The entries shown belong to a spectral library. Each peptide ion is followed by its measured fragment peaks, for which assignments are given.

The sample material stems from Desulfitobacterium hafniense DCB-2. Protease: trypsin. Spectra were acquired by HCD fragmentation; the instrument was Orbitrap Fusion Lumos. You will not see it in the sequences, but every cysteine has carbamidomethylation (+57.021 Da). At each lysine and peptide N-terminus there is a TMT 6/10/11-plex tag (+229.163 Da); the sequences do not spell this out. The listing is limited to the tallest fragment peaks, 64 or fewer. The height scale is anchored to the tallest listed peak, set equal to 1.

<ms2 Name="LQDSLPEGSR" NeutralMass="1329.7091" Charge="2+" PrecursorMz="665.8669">
<mz_array>745.391 586.346 230.172 673.379 319.176 786.464 1173.600 528.246 1176.608 1172.600 175.121 1175.610 545.273 988.478 343.258 758.469 315.263 227.105 1101.562 471.318 860.419 284.127 158.094 485.240 1012.561 302.149 656.863 1155.577 1158.586 655.368 199.110 658.358 510.236 768.453 371.160 645.384 388.187 727.380 971.453 244.095 245.127 188.161 984.565 514.361 136.077 186.155 284.138 970.467 313.117 1069.582 353.149 467.230 511.220 115.088 443.323 370.176 331.128 112.088 116.072 173.151 262.154 301.165 176.161 740.458</mz_array>
<intensity_array>1.000 0.838 0.807 0.730 0.566 0.542 0.503 0.403 0.403 0.387 0.344 0.318 0.313 0.303 0.302 0.296 0.244 0.184 0.178 0.174 0.169 0.166 0.154 0.144 0.137 0.126 0.122 0.121 0.117 0.114 0.111 0.104 0.096 0.086 0.080 0.080 0.078 0.078 0.072 0.069 0.067 0.062 0.055 0.055 0.055 0.051 0.050 0.050 0.050 0.048 0.047 0.045 0.045 0.044 0.043 0.042 0.042 0.042 0.041 0.040 0.040 0.040 0.037 0.037</intensity_array>
<label>"y7" "b3" "cleaved tag" "b4" "y3" "b5" "" "y5-NH3" "" "" "y1" "" "y5" "y9" "b1" "a5" "a1" "internal PE" "" "b2" "y8" "internal PEG" "y1-NH3" "" "b7" "y3-NH3" "p-H2O(2+)" "" "" "b4-H2O" "internal PE-CO" "y6" "" "b5-H2O" "internal PEGS" "a4" "" "y7-H2O" "y9-NH3" "internal QD" "y2-NH3" "" "a7" "" "" "" "" "y9-H2O" "internal QDS-H2O" "b8" "" "" "" "" "a2" "" "internal QDS" "R-NH3 immonium" "" "" "y2" "y3-H2O" "" ""</label>
</ms2>
Reliability: 99%

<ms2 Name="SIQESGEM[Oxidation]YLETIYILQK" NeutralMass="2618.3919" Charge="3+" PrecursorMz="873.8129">
<mz_array>434.263 581.333 709.391 230.172 727.402 406.268 553.337 287.194 681.397 710.376 857.445 960.490 598.359 178.254 136.077 1107.526 376.279 617.423 504.338 276.136 893.572 774.425 1270.590 687.393 829.449 856.461 730.507 188.161 817.950 828.466 831.447 259.199 277.120 558.349 554.267 948.458 249.161 120.082 819.415 1061.540 176.161 1043.526 682.382 326.173 480.749 334.109 359.216 277.157 574.360 460.264 817.446 487.313 294.147 215.141 430.289 213.089 548.277 646.345 1107.704 317.205 267.151 277.087 195.078 421.142</mz_array>
<intensity_array>1.000 0.930 0.871 0.620 0.581 0.550 0.473 0.410 0.381 0.224 0.197 0.190 0.182 0.179 0.162 0.150 0.148 0.133 0.125 0.124 0.104 0.095 0.087 0.085 0.082 0.077 0.071 0.071 0.070 0.068 0.067 0.065 0.063 0.055 0.054 0.053 0.052 0.045 0.044 0.044 0.042 0.042 0.042 0.042 0.041 0.040 0.039 0.037 0.035 0.034 0.034 0.031 0.031 0.030 0.028 0.027 0.027 0.026 0.026 0.026 0.025 0.025 0.024 0.024</intensity_array>
<label>"" "" "" "cleaved tag" "" "" "" "" "" "" "" "b7" "" "" "Y immonium" "b8" "y1" "y3" "y2" "" "y5" "b5" "b9" "b4" "" "" "y4" "" "" "" "b6" "" "" "b3" "" "" "" "" "" "" "" "b8-CH4SO" "" "" "" "" "" "" "" "" "" "y2-NH3" "" "" "b2" "" "" "" "y7" "b1" "" "" "" ""</label>
</ms2>
Reliability: 99%